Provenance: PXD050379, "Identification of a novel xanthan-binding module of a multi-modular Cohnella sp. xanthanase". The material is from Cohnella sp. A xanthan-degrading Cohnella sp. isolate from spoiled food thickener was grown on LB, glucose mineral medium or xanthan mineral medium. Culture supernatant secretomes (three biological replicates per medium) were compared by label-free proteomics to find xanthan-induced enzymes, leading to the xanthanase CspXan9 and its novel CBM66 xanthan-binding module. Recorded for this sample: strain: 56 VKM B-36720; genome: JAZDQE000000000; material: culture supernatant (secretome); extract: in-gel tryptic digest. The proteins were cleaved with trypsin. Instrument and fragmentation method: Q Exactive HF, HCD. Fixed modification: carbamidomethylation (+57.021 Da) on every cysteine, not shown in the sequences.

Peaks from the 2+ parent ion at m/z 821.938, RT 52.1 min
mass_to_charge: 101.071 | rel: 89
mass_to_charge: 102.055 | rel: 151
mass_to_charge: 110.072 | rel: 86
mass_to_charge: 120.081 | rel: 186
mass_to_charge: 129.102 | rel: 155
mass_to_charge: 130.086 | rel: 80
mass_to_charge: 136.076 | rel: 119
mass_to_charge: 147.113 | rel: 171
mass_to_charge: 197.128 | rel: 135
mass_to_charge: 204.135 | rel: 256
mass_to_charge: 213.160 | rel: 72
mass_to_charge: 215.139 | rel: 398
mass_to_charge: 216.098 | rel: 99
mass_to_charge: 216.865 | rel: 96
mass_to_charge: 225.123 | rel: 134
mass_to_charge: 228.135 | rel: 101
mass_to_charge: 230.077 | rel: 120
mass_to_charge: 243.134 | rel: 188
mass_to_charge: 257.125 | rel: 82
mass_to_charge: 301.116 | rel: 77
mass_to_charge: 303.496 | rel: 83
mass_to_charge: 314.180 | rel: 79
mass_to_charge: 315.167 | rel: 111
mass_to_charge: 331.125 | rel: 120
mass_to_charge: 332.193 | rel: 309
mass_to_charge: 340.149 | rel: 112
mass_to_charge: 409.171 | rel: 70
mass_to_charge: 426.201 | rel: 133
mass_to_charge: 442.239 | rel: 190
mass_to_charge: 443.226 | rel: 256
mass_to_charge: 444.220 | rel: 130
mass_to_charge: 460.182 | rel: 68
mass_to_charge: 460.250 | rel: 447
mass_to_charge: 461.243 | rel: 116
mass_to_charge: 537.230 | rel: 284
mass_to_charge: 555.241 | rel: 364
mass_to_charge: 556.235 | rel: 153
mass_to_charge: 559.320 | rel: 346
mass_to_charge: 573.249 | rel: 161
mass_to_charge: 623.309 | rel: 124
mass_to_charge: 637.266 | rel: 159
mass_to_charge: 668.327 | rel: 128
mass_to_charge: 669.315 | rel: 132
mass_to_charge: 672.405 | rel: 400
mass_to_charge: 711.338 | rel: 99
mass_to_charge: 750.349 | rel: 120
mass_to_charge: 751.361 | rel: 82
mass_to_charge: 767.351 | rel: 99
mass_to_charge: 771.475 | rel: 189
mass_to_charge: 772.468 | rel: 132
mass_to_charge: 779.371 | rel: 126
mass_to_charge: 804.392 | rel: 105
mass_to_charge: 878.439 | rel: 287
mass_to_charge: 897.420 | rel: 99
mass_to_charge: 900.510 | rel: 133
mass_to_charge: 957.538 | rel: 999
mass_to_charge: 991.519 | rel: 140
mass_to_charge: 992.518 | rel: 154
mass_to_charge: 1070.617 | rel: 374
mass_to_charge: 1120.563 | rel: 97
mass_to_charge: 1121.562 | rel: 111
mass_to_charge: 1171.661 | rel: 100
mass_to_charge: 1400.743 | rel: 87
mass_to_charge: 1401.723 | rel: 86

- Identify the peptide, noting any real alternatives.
  ELDNTLGEVLVQQGK (near certain)

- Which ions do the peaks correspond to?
  957.538 y9+
460.250 y4+
672.405 y6+
215.139 a2+
1070.617 y10+
555.241 b5-H2O+
559.320 y5+
332.193 y3+
204.135 y2+
443.226 y4-NH3+
442.239 y4-H2O+
771.475 y7+
243.134 b2+
147.113 y1+
573.249 b5+
129.102 y1-H2O+
102.055 a1+
225.123 b2-H2O+
900.510 y8+
669.315 b6-NH3+
668.327 b6-H2O+
230.077 internal DN
331.125 internal DNT
340.149 b3-H2O+
315.167 y3-NH3+
228.135 internal VQ
1171.661 y11+
216.098 internal NT
101.071 imm. Q
1400.743 y13+
257.125 internal QQ
130.086 y1-NH3+
314.180 y3-H2O+
213.160 internal VL